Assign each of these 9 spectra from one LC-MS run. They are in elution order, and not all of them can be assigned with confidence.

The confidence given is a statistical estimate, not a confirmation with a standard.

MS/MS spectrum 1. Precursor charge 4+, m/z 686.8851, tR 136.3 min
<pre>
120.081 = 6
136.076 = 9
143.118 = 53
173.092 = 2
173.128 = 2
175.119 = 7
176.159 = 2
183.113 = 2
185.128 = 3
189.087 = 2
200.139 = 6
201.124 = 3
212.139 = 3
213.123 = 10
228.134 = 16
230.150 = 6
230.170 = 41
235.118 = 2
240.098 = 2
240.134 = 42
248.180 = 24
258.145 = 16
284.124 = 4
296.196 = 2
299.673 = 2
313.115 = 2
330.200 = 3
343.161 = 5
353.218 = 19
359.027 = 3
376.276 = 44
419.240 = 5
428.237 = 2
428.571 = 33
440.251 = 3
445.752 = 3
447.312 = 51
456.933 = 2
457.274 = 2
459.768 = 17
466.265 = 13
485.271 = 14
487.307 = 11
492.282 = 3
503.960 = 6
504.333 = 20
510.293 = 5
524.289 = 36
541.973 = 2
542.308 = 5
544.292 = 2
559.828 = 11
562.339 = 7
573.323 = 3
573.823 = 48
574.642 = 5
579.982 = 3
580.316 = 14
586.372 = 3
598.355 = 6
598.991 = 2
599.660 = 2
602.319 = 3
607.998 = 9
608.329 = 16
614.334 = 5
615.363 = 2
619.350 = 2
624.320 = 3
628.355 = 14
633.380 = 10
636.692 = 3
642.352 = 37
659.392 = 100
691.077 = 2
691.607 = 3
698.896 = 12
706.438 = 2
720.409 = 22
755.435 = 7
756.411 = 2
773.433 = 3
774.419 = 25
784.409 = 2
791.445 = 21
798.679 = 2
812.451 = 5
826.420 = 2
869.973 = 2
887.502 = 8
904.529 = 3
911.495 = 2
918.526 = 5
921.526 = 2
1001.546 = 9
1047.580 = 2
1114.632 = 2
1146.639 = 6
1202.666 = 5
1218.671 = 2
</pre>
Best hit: (tmt)-DK(tmt)TDEVHLLNDTLASEQK(tmt) at M+1 [0.99]
Cleavages seen: 14 of 17
Residues the ladder does not order: D1-D4
Matched peaks: internal LA (185.128); internal LN-CO (200.139); internal LN (228.134); whole tag (230.170); internal LND (343.161); y1 (376.276); b7+++ (428.571); b4++ (459.768); b8+++ (466.265); y2-NH3 (487.307); b9+++ (503.960); y2 (504.333); b5++ (524.289); b10+++ (541.973); b10+++ 13C (542.308); b6++ (573.823); b11+++ (580.316); y3-H2O (615.363); y3 (633.380); b7++ (642.352); b8++ (698.896); y4 (720.409); b9++ (755.435); y5-H2O (773.433); y5-NH3 (774.419); y5 (791.445); b10++ (812.451); b11++ (869.973); y6-NH3 (887.502); y6 (904.529); b12-H2O++ (911.495); b4 (918.526); b5 (1047.580); b6 (1146.639)

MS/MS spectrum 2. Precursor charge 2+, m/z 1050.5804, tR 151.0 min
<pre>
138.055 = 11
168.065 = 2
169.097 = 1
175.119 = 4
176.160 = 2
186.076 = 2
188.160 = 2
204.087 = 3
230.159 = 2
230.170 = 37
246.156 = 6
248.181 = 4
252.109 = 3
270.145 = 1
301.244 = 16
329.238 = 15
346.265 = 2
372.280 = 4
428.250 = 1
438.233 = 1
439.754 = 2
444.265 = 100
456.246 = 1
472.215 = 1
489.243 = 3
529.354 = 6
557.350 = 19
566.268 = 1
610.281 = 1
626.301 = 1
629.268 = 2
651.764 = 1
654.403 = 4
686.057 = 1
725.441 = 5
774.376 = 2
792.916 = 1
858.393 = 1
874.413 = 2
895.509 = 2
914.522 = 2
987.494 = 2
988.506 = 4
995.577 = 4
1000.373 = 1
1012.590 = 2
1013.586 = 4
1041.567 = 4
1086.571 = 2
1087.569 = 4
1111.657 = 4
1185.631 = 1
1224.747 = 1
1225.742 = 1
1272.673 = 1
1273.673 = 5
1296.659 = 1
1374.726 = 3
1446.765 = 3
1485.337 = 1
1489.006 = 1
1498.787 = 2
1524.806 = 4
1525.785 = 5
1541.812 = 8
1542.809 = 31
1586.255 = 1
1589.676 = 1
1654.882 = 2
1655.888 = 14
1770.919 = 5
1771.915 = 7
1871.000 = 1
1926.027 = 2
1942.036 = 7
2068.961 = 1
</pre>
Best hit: (tmt)-VDLPATSVVITFHNEAR at M+2 [0.99]
Cleavages seen: 14 of 16
Residues the ladder does not order: T11-F12, N14-E15
Matched peaks: internal PA (169.097); y1 (175.119); whole tag (230.170); y2 (246.156); internal HN (252.109); internal PAT (270.145); a1 (301.244); b1 (329.238); b2 (444.265); internal PATSV (456.246); y4-NH3 (472.215); y4 (489.243); a3 (529.354); b3 (557.350); y5 (626.301); b4 (654.403); b5 (725.441); y7 (874.413); b7-H2O (895.509); y8 (987.494); y8 13C (988.506); b8 (1012.590); b8 13C (1013.586); y9 (1086.571); y9 13C (1087.569); b9 (1111.657); y10 (1185.631); b10 (1224.747); b10 13C (1225.742); y11 (1272.673); y11 13C (1273.673); y14 (1541.812); y14 13C (1542.809); y15 (1654.882); y15 13C (1655.888)

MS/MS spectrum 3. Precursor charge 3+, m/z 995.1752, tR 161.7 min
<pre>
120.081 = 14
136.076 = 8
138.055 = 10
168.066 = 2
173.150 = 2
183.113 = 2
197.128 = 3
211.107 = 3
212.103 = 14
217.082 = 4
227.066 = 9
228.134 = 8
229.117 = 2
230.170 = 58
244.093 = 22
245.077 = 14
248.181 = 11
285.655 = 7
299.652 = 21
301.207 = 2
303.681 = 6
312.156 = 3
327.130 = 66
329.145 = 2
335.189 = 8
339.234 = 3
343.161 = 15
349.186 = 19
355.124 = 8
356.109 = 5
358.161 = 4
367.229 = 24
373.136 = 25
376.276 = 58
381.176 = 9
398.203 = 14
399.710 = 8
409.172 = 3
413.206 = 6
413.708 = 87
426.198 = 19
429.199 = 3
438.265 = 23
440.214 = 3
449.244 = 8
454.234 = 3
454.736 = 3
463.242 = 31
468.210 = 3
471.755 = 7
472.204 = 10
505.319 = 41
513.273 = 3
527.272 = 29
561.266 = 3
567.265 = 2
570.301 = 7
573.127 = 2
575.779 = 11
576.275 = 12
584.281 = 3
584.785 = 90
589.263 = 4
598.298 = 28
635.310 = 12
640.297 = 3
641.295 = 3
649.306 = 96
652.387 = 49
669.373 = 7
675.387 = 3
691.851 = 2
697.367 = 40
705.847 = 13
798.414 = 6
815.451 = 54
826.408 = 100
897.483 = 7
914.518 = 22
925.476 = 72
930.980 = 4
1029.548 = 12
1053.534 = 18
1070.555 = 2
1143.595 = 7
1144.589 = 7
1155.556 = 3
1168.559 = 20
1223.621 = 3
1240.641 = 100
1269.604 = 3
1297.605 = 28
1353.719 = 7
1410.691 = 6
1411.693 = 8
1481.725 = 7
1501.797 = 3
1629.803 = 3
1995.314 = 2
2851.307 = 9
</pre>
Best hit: (tmt)-HAC(cam)VEVQDEIAFIPNDVYFEK(tmt) at M+2 [0.99]
Cleavages seen: 20 of 20
Residues the ladder does not order: none
Matched peaks: immonium F (120.081); immonium Y (136.076); internal VE-H2O (211.107); internal PN (212.103); internal DE-CO (217.082); internal DE-H2O (227.066); internal VQ (228.134); internal VE (229.117); whole tag (230.170); internal QD (244.093); internal DE (245.077); b3++ (299.652); internal PND (327.130); internal NDV (329.145); a1 (339.234); internal VQD (343.161); b4++ (349.186); internal QDE-H2O (355.124); internal DEI (358.161); b1 (367.229); internal QDE (373.136); y1 (376.276); b5++ (413.708); internal PNDV (426.198); internal DEIA (429.199); b2 (438.265); internal IPND (440.214); b6-H2O++ (454.234); b6-H2O++ 13C (454.736); b6++ (463.242); internal EVQD (472.204); y2 (505.319); b7++ (527.272); a3 (570.301); b8-H2O++ (575.779); b8-NH3++ (576.275); b8++ (584.785); internal PNDVY (589.263); b3 (598.298); b9-H2O++ (640.297); b9++ (649.306); y3 (652.387); a4 (669.373); b4 (697.367); b10++ (705.847); a5 (798.414); y4 (815.451); b5 (826.408); a6 (897.483); y5 (914.518); b6 (925.476); y6 (1029.548); b7 (1053.534); y7 (1143.595); y7 13C (1144.589); b8 (1168.559); y8-NH3 (1223.621); y8 (1240.641); a9 (1269.604); b9 (1297.605); y9 (1353.719); b10 (1410.691); b10 13C (1411.693); b11 (1481.725)

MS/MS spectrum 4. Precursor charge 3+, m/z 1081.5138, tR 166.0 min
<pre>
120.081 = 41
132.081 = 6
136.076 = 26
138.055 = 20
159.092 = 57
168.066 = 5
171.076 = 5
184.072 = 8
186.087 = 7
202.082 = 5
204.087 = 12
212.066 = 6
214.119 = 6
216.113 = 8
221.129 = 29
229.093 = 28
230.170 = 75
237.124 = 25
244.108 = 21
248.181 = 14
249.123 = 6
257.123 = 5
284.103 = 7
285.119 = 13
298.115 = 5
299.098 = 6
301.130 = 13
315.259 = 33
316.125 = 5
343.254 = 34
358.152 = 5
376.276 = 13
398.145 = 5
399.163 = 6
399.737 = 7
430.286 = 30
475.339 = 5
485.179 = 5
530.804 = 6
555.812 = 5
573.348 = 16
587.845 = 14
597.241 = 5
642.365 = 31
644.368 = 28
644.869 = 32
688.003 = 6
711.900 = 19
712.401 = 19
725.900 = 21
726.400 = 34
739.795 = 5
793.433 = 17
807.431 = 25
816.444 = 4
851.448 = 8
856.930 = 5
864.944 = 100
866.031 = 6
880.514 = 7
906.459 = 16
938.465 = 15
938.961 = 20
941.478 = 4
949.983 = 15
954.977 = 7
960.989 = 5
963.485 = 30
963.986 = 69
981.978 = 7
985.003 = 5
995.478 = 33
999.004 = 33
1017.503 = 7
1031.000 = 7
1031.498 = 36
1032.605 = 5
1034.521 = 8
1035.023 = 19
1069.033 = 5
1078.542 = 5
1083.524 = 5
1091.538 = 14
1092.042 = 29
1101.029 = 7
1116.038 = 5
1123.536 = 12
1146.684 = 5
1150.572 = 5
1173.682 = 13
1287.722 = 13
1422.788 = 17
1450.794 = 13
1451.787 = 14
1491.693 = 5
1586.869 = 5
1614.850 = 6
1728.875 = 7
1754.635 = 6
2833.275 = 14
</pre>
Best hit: (tmt)-ISPDRVYINYYDM(ox)NAANVGWNNSTFA at M+2 [0.85]; alternatively (tmt)-ISPDRVYINYYDM(ox)NAANVGWN(deam)NSTFA at M+1 [0.05]; alternatively (tmt)-ISPDRVYINYYDM(ox)NAANVGWNN(deam)STFA at M+1 [0.05]
Cleavages seen: 14 of 25
Residues the ladder does not order: P3-D4, V6-Y7, N14-A15, A16-N17, V18-T24, F25-A26
Matched peaks (top candidate): immonium F (120.081); immonium Y (136.076); immonium W (159.092); whole tag (230.170); y2 (237.124); internal NAA (257.123); internal NNS-H2O (298.115); a1 (315.259); internal NNS (316.125); b1 (343.254); internal GWN (358.152); b5++ (399.737); b2 (430.286); b7++ (530.804); b4 (642.365); b9++ (644.368); b9++ 13C (644.869); b10++ (725.900); b10++ 13C (726.400); b11++ (807.431); b12++ (864.944); b6-NH3 (880.514); b13++ (938.465); b13++ 13C (938.961); b15++ (1031.000); b15++ 13C (1031.498); b17++ (1123.536); b8 (1173.682); b9 (1287.722); a10 (1422.788); b10 (1450.794); b10 13C (1451.787); b12 (1728.875)

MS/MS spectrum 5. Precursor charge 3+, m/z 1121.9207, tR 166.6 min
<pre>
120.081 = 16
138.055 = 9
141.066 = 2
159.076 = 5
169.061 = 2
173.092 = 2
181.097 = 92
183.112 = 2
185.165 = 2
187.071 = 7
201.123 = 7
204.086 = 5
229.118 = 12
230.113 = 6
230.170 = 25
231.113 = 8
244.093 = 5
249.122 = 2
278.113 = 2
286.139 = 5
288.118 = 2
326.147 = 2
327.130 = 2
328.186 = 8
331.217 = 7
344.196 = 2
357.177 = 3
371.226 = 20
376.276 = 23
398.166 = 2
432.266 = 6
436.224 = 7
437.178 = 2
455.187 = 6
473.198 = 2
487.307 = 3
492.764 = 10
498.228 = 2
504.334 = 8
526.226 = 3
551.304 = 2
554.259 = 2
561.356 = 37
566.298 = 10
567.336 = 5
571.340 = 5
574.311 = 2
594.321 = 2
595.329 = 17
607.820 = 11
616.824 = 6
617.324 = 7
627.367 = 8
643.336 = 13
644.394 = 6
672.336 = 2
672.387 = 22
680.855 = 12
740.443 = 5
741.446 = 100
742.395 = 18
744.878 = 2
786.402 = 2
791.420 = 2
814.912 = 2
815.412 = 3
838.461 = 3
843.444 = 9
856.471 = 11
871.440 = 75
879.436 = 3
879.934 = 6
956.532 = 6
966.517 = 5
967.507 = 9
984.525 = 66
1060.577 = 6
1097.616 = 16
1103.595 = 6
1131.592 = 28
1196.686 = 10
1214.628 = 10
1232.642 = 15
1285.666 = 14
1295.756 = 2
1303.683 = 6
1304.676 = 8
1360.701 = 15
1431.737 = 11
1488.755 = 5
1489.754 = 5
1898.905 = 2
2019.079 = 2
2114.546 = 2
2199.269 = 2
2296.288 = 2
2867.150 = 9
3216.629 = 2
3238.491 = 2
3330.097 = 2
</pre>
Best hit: (tmt)-TTYFEIFTAGAGTGEVEVVIQDPM(ox)GQK(tmt) at M+1 [0.60]; alternatively (tmt)-TTYFEIFTAGAGTGEVEVVIQDP(ox)MGQK(tmt) at M+1 [0.15]; alternatively (tmt)-TTYFEIFTAGAGTGEVEVVIQ(deam)DPM(ox)GQK(tmt) [0.15]
Matched peaks (top candidate): immonium F (120.081); internal TAG (230.113); whole tag (230.170); internal GEV (286.139); internal TGE (288.118); internal VEV (328.186); b1 (331.217); internal IQD (357.177); y1 (376.276); b2 (432.266); y2-NH3 (487.307); y2 (504.334); y3 (561.356); a3 (567.336); b3 (595.329); y4-CH4SO (644.394); y5-CH4SO (741.446); b4 (742.395); a5 (843.444); y6-CH4SO (856.471); b5 (871.440); a6 (956.532); b6 (984.525); y8-CH4SO (1097.616); a7 (1103.595); b7 (1131.592); y9-CH4SO (1196.686); b8-H2O (1214.628); b8 (1232.642); b9-H2O (1285.666); y10-CH4SO (1295.756); b9 (1303.683); b9 13C (1304.676); b10 (1360.701); b11 (1431.737); b12 (1488.755); b12 13C (1489.754)

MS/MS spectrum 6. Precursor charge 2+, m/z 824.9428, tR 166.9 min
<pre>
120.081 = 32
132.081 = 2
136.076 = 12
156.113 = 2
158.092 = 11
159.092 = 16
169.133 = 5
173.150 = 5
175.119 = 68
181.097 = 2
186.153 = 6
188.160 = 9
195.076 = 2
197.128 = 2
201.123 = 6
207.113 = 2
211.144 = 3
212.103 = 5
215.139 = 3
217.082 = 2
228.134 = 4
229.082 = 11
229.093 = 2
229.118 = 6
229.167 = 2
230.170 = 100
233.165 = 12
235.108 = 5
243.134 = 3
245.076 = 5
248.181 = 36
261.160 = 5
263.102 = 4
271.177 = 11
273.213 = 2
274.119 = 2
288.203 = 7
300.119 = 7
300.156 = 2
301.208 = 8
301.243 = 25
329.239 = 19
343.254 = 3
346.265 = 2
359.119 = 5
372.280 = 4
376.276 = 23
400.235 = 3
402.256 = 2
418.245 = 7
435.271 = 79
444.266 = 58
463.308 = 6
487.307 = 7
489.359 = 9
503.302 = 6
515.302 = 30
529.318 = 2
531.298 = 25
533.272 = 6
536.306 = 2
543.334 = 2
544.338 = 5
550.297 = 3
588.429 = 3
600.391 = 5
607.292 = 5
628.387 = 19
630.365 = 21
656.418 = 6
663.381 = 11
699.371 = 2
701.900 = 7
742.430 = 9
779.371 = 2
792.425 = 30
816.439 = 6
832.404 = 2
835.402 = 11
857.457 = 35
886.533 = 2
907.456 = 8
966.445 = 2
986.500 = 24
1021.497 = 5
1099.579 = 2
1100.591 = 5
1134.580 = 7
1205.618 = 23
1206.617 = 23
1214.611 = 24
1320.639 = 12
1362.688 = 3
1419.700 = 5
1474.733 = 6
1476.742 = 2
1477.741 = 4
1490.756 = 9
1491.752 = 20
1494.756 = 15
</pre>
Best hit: (tmt)-VDALNDEIN(deam)FLR [0.99]
Cleavages seen: 11 of 11
Residues the ladder does not order: none
Matched peaks: immonium F (120.081); y1-NH3 (158.092); y1 (175.119); internal IN(deam)-CO (201.123); internal EI-CO (215.139); internal DE-CO (217.082); internal LN (228.134); internal IN(deam) (229.118); whole tag (230.170); internal FL-CO (233.165); internal N(deam)F-CO (235.108); internal EI (243.134); internal DE (245.076); internal FL (261.160); internal N(deam)F (263.102); y2-NH3 (271.177); y2 (288.203); internal DAL (300.156); a1 (301.243); b1 (329.239); internal NDE (359.119); y3-NH3 (418.245); y3 (435.271); b2 (444.266); a3 (487.307); b3 (515.302); y4-NH3 (533.272); y4 (550.297); a4 (600.391); b4 (628.387); y5 (663.381); b5 (742.430); y6 (792.425); b6 (857.457); y7 (907.456); b7 (986.500); y8 (1021.497); b8 (1099.579); y9 (1134.580); y10 (1205.618); y10 13C (1206.617); b9 (1214.611); y11 (1320.639)

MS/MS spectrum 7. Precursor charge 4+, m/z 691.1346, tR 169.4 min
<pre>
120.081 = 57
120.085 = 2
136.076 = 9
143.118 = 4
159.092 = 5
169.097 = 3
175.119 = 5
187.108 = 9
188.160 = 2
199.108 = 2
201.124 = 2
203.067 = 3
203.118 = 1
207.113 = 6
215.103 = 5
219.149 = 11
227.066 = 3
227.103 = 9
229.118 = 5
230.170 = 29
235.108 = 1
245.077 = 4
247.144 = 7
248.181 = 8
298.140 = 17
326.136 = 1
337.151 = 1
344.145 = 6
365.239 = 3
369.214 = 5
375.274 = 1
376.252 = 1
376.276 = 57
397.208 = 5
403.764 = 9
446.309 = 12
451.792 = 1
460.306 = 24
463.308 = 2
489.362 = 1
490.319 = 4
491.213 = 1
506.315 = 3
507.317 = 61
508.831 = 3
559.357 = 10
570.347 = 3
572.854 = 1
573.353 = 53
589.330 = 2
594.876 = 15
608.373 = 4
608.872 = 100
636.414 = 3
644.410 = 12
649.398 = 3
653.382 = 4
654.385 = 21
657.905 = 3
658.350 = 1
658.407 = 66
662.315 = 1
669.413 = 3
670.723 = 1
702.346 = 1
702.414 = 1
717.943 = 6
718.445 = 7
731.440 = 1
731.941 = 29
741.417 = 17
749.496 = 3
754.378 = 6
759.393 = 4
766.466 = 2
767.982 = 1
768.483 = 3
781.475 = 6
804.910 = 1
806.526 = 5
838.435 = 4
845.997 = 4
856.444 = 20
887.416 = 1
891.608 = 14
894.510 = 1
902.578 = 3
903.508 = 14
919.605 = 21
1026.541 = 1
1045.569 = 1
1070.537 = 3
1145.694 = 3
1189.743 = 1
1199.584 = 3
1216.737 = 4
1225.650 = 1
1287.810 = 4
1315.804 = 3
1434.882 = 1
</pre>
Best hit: (tmt)-RLHLGIPEAVFVEDVDSFMK(tmt) at M+1 [0.99]
Cleavages seen: 17 of 19
Residues the ladder does not order: R1-H3
Matched peaks: immonium F (120.081); internal DV-CO (187.108); internal PE-CO (199.108); internal VE-CO (201.124); internal DS (203.067); internal SF-CO (207.113); internal DV (215.103); internal VF-CO (219.149); internal ED-H2O (227.066); internal PE (227.103); internal VE (229.118); whole tag (230.170); internal SF (235.108); internal ED (245.077); internal VF (247.144); internal PEA (298.140); internal VED-H2O (326.136); internal VED (344.145); y1 (376.276); internal GIPE (397.208); b5++ (403.764); b6-NH3++ (451.792); b6++ (460.306); internal FVED (491.213); y2 (507.317); b7++ (508.831); b8++ (573.353); b9++ (608.872); b3 (636.414); b10-H2O++ (649.398); y3 (654.385); b10++ (658.407); b11++ (731.941); y4 (741.417); b4 (749.496); b12++ (781.475); b5 (806.526); y5-H2O (838.435); b13++ (845.997); y5 (856.444); a6 (891.608); b14-H2O++ (894.510); b6-NH3 (902.578); b14++ (903.508); b6 (919.605); b17-NH3++ (1045.569); y7 (1070.537); b8 (1145.694); y8 (1199.584); b9 (1216.737); a10 (1287.810); b10 (1315.804)

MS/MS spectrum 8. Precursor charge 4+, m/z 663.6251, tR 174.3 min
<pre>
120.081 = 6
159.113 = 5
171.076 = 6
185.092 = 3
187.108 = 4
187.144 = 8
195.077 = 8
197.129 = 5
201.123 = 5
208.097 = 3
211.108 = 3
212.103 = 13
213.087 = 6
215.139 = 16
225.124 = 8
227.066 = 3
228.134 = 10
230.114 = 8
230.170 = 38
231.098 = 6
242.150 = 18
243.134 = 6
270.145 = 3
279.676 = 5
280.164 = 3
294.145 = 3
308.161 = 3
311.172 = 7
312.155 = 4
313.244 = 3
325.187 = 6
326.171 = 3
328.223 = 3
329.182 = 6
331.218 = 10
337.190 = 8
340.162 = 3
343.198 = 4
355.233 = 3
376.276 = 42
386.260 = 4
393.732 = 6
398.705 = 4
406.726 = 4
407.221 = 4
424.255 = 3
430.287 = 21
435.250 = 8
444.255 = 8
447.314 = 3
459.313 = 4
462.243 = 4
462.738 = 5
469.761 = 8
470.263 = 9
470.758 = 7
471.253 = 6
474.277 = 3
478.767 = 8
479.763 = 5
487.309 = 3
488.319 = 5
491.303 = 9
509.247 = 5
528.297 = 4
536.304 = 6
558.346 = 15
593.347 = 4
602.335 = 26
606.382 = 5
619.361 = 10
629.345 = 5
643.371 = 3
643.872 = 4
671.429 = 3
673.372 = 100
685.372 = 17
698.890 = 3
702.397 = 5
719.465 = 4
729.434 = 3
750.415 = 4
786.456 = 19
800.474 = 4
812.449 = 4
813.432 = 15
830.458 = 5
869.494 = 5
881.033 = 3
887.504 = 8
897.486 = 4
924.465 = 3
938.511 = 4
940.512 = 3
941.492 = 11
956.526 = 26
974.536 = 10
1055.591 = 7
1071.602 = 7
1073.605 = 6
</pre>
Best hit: (tmt)-TVQDLTSVVQTLLQQM(ox)QDK(tmt) at M+2 [0.85]; alternatively another sequence or form [0.15]
Cleavages seen: 11 of 18
Residues the ladder does not order: V9-M16
Matched peaks: whole tag (230.170); internal VQT-H2O (311.172); internal QTL-H2O (325.187); internal TLL (328.223); internal VQT (329.182); b1 (331.218); internal QTL (343.198); internal LLQ (355.233); y1 (376.276); b2 (430.287); y2-NH3 (474.277); y2 (491.303); b3 (558.346); y3-NH3 (602.335); y3 (619.361); b4 (673.372); y4-CH4SO (702.397); b5 (786.456); y5-CH4SO (830.458); b6-H2O (869.494); b6 (887.504); b7-H2O (956.526); b7 (974.536); b8-H2O (1055.591); y7-CH4SO (1071.602); b8 (1073.605)

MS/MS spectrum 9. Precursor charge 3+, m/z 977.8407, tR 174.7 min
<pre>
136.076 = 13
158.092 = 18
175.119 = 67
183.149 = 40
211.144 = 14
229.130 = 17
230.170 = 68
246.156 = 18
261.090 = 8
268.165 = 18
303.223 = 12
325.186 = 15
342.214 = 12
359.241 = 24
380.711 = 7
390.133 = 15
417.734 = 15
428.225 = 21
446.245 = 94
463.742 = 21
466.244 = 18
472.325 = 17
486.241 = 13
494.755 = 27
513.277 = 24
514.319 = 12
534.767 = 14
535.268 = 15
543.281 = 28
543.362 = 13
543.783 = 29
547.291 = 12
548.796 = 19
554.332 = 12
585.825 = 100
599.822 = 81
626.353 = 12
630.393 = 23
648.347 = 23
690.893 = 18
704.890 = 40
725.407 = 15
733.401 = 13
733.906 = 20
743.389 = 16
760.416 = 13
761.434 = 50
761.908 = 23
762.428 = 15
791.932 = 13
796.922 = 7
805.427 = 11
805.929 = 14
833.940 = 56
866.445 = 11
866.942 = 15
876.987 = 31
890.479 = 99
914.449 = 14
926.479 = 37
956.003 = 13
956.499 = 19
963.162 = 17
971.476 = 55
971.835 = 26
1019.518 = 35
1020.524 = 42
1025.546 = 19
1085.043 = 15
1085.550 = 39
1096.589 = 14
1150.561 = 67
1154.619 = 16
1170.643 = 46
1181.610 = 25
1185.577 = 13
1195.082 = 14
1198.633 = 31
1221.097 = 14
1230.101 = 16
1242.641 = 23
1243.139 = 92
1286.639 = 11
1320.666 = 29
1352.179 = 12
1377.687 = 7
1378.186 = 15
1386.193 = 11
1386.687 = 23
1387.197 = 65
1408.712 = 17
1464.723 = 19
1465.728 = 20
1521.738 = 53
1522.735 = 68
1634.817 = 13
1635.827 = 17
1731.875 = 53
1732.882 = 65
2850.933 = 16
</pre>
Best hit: (tmt)-TDTGRGNGPLPLGGSGLMEEMSALLAR at M+2 [0.99]
Cleavages seen: 23 of 26
Residues the ladder does not order: T1-D2, G4-R5, G6-N7
Matched peaks: y1-NH3 (158.092); y1 (175.119); internal PL-CO (183.149); internal PL (211.144); y2-NH3 (229.130); whole tag (230.170); y2 (246.156); internal ME (261.090); internal GPL (268.165); a1 (303.223); internal PLGG (325.186); y3-NH3 (342.214); y3 (359.241); b5++ (380.711); internal MEE (390.133); b2 (446.245); b7++ (466.244); y4 (472.325); b8-NH3++ (486.241); b8++ (494.755); b9-NH3++ (534.767); b9-NH3++ 13C (535.268); b9++ (543.281); y5 (543.362); b9++ 13C (543.783); b3 (547.291); b10++ (599.822); y6 (630.393); b11++ (648.347); b12++ (704.890); b13++ (733.401); b13++ 13C (733.906); b5-NH3 (743.389); b5 (760.416); y7 (761.434); b14++ (761.908); b15-NH3++ (796.922); b15++ (805.427); b15++ 13C (805.929); b16++ (833.940); y17++ (866.445); y17++ 13C (866.942); y8 (890.479); b7-NH3 (914.449); b18++ (956.003); b18++ 13C (956.499); b8-NH3 (971.476); y9 (1019.518); b19++ (1020.524); b20++ (1085.043); b9 (1085.550); y10 (1150.561); a10 (1170.643); b10-NH3 (1181.610); b22-NH3++ (1185.577); b10 (1198.633); y25++ (1242.641); y25++ 13C (1243.139); y12 (1320.666); y14 (1464.723); y14 13C (1465.728); y15 (1521.738); y15 13C (1522.735); y16 (1634.817); y16 13C (1635.827); y17 (1731.875); y17 13C (1732.882)

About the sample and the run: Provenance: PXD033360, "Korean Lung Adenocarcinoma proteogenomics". The sample was taken from Homo sapiens. Experimental condition: material: lung tissue; clinical group: never-smoker lung adenocarcinoma without EGFR or ALK alteration; extract: tryptic peptides, high-pH reversed-phase fraction, global proteome; fraction: 4. The protease here was trypsin. Recorded with HCD fragmentation (instrument: Q Exactive).